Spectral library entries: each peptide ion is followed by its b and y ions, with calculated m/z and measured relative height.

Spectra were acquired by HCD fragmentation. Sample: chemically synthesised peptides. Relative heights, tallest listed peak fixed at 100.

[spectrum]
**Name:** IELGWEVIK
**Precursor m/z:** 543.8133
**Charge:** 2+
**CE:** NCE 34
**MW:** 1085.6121
147.113 (31) <y1>
243.134 (100) <b2>
260.197 (24) <y2>
359.265 (17) <y3>
488.308 (16) <y4>
674.387 (15) <y5>
731.409 (55) <y6>
844.493 (79) <y7>
973.535 (34) <y8>

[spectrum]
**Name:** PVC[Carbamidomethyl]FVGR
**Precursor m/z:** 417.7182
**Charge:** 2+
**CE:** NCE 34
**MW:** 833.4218
175.119 (33) <y1>
197.128 (19) <b2>
232.140 (7) <y2>
319.658 (1) <y5²⁺>
331.209 (11) <y3>
357.159 (3) <b3>
478.277 (24) <y4>
638.308 (100) <y5>
737.376 (51) <y6>

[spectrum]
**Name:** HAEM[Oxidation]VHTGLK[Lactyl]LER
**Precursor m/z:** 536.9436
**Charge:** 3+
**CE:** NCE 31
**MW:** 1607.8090
105.055 (3) <b2²⁺>
175.119 (100) <y1>
209.103 (55) <b2>
304.162 (44) <y2>
411.682 (18) <b7²⁺>
417.246 (7) <y3>
440.193 (1) <b8²⁺>
485.181 (2) <b4>
496.735 (7) <b9²⁺>
513.291 (6) <y8²⁺>
584.250 (2) <b5>
596.793 (6) <b10²⁺>
617.362 (39) <y4>
653.335 (2) <b11²⁺>
700.864 (11) <y11²⁺>
730.446 (15) <y5>
736.382 (18) <y12²⁺>
787.467 (49) <y6>
888.515 (36) <y7>
1025.574 (17) <y8>

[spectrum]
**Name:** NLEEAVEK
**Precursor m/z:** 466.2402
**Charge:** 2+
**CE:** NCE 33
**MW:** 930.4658
147.113 (100) <y1>
228.134 (7) <b2>
276.155 (60) <y2>
288.155 (1) <y5²⁺>
357.177 (5) <b3>
375.224 (8) <y3>
446.261 (11) <y4>
486.219 (2) <b4>
575.304 (13) <y5>
704.346 (19) <y6>
817.430 (4) <y7>

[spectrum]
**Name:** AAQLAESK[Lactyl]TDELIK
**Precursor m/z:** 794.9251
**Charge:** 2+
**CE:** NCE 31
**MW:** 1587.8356
143.081 (28) <b2>
147.113 (26) <y1>
260.197 (16) <y2>
271.140 (100) <b3>
373.281 (8) <y3>
384.224 (22) <b4>
455.261 (8) <b5>
502.324 (12) <y4>
544.267 (4) <b10²⁺>
584.304 (6) <b6>
603.317 (2) <y10²⁺>
617.350 (9) <y5>
671.336 (3) <b7>
718.398 (18) <y6>
759.406 (2) <y13²⁺>
871.452 (1) <b8>
918.514 (12) <y7>
1005.546 (48) <y8>
1134.589 (43) <y9>
1205.626 (57) <y10>
1216.569 (1) <b11>
1318.710 (26) <y11>
1442.737 (1) <b13>

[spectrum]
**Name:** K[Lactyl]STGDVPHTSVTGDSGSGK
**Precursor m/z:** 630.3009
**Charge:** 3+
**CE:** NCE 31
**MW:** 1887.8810
147.113 (39) <y1>
204.134 (23) <y2>
218.114 (28) <y5²⁺>
288.155 (64) <b2>
291.166 (7) <y3>
304.138 (5) <y7²⁺>
348.188 (17) <y4>
389.203 (27) <b3>
435.220 (54) <y5>
447.712 (6) <y10²⁺>
447.719 (6) <b8²⁺>
498.236 (17) <y11²⁺>
498.243 (17) <b9²⁺>
566.765 (5) <y12²⁺>
615.291 (95) <y13²⁺>
660.320 (4) <b6>
664.826 (11) <y14²⁺>
708.316 (43) <y8>
722.339 (15) <y15²⁺>
757.373 (16) <b7>
799.868 (16) <b16²⁺>
801.374 (65) <y17²⁺>
807.384 (34) <y9>
843.384 (10) <b17²⁺>
844.890 (100) <y18²⁺>
894.416 (17) <y10>
894.432 (17) <b8>
995.464 (54) <y11>
995.479 (54) <b9>
1132.523 (15) <y12>
1229.576 (32) <y13>

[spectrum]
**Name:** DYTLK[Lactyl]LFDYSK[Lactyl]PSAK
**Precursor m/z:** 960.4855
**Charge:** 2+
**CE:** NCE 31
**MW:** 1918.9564
147.113 (16) <y1>
218.150 (31) <y2>
279.098 (44) <b2>
305.182 (17) <y3>
380.145 (71) <b3>
402.235 (70) <y4>
493.229 (21) <b4>
602.351 (29) <y5>
616.298 (5) <b9²⁺>
689.383 (28) <y6>
806.429 (11) <b6>
808.398 (16) <b12²⁺>
852.446 (100) <y7>
967.473 (38) <y8>
1068.525 (2) <b8>
1114.542 (46) <y9>
1227.626 (81) <y10>
1427.742 (8) <y11>
1641.873 (3) <y13>

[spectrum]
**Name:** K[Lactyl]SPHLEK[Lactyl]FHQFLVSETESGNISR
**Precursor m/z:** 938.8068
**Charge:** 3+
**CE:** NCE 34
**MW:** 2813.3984
175.119 (25) <y1>
262.151 (6) <y2>
288.155 (12) <b2>
375.235 (3) <y3>
385.208 (3) <b3>
482.759 (3) <b7²⁺>
522.267 (14) <b4>
546.299 (6) <y5>
624.822 (19) <b9²⁺>
633.331 (41) <y6>
635.351 (8) <b5>
688.852 (38) <b10²⁺>
762.374 (39) <y7>
762.386 (39) <b11²⁺>
764.394 (7) <b6>
818.928 (15) <b12²⁺>
852.421 (4) <y15²⁺>
863.422 (36) <y8>
868.462 (4) <b13²⁺>
964.510 (10) <b7>
992.464 (21) <y9>
1026.013 (3) <y17²⁺>
1079.496 (100) <y10>
1090.535 (7) <y18²⁺>
1091.544 (6) <b17²⁺>
1111.578 (20) <b8>
1147.077 (9) <y19²⁺>
1178.565 (66) <y11>
1248.637 (6) <b9>
1264.132 (9) <y21²⁺>
1291.649 (38) <y12>
1438.717 (38) <y13>
1566.776 (12) <y14>
1703.835 (4) <y15>